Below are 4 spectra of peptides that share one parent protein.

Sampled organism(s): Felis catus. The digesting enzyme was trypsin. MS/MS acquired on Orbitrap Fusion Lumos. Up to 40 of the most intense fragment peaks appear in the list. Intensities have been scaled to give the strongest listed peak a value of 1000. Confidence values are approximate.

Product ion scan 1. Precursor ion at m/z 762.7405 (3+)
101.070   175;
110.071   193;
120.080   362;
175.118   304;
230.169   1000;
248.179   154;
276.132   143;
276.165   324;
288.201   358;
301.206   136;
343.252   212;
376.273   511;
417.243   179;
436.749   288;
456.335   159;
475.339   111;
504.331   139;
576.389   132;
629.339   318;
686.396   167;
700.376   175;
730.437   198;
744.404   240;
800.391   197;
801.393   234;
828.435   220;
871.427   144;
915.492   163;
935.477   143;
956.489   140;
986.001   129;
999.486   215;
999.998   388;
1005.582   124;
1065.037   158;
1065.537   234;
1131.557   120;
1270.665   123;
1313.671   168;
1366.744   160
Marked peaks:
175.118 → y1 +R
288.201 → y2 +L
417.243 → y3 +E
436.749 → y7^2
301.206 → b1 +(tmt)-A
629.339 → b4 +QAE
700.376 → b5 +A
828.435 → b6 +Q
956.489 → b7 +Q
935.477 → b15^2
999.998 → b16^2 +E
1313.671 → y11-17
101.070 → imm Q
120.080 → imm F
230.169 → intact tag
Likeliest peptide: (tmt)-AQAEAQQPVFDALRDELR
Chance of being right: 0.99

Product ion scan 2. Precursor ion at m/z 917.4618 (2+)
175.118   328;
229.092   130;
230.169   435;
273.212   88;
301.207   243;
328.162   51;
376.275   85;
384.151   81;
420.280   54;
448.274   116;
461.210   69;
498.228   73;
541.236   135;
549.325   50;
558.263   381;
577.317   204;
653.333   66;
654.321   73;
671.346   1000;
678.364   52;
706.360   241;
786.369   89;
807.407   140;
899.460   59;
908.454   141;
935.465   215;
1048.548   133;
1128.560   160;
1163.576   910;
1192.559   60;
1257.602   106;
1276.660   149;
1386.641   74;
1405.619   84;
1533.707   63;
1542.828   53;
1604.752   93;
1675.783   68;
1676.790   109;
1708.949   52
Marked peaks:
175.118 → y1 +R
461.210 → y5
558.263 → y6 +P
671.346 → y7 +I
786.369 → y8 +D
899.460 → y9 +I
1128.560 → y11 +TQ
1257.602 → y12 +E
1386.641 → y13 +E
1533.707 → y14 +F
301.207 → b1 +(tmt)-A
448.274 → b2 +F
577.317 → b3 +E
706.360 → b4 +E
807.407 → b5 +T
935.465 → b6 +Q
1048.548 → b7 +I
1163.576 → b8 +D
1276.660 → b9 +I
541.236 → y6-17
653.333 → y7-18
654.321 → y7-17
273.212 → a1
420.280 → a2
549.325 → a3
678.364 → a4
908.454 → precursor-18^2
384.151 → internal PGGGD
230.169 → intact tag
Likeliest peptide: (tmt)-AFEETQIDIPGGGDR
Chance of being right: 0.99

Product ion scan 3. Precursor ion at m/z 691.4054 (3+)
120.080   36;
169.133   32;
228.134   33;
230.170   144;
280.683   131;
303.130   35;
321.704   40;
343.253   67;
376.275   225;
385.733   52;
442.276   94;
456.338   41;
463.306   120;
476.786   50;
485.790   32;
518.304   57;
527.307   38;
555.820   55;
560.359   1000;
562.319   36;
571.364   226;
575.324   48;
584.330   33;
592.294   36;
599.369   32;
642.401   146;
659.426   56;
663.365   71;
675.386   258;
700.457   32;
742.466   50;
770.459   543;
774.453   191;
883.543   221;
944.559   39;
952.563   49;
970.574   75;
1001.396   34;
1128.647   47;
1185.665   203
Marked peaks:
376.275 → y1 +K(tmt)
463.306 → y2 +S
560.359 → y3 +P
280.683 → y3^2
675.386 → y4 +D
774.453 → y5 +V
944.559 → y7 +GI
343.253 → b1 +(tmt)-L
456.338 → b2 +L
571.364 → b3 +D
642.401 → b4 +A
770.459 → b5 +Q
883.543 → b6 +L
970.574 → b7 +S
1128.647 → b9 +TG
1185.665 → b10 +G
952.563 → b7-18
742.466 → a5
228.134 → internal GGI
303.130 → internal STGG
230.170 → intact tag
Likeliest peptide: (tmt)-LLDAQLSTGGIVDPSK(tmt)
Chance of being right: 0.99

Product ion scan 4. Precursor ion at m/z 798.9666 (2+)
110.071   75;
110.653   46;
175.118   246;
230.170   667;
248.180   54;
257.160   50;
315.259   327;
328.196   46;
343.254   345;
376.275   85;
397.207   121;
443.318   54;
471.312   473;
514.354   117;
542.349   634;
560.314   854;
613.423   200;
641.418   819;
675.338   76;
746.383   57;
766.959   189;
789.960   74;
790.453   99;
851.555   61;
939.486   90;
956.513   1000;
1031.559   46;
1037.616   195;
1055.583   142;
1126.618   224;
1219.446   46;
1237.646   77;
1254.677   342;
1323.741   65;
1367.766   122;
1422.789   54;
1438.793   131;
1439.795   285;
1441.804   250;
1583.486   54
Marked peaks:
175.118 → y1 +R
560.314 → y5
675.338 → y6 +D
746.383 → y7 +A
956.513 → y9 +PL
1055.583 → y10 +V
1126.618 → y11 +A
1254.677 → y12 +Q
343.254 → b1 +(tmt)-I
471.312 → b2 +Q
542.349 → b3 +A
641.418 → b4 +V
851.555 → b6 +PL
1037.616 → b8 +AD
1323.741 → b11 +SQA
257.160 → y2-17
328.196 → y3-17
939.486 → y9-17
1237.646 → y12-17
315.259 → a1
443.318 → a2
514.354 → a3
613.423 → a4
789.960 → precursor-18^2
790.453 → precursor-17^2
397.207 → internal PLAD
230.170 → intact tag
Likeliest peptide: (tmt)-IQAVPLADSQAVR
Chance of being right: 0.99

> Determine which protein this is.
Plectin (PYGM, A0ABI7VTX6).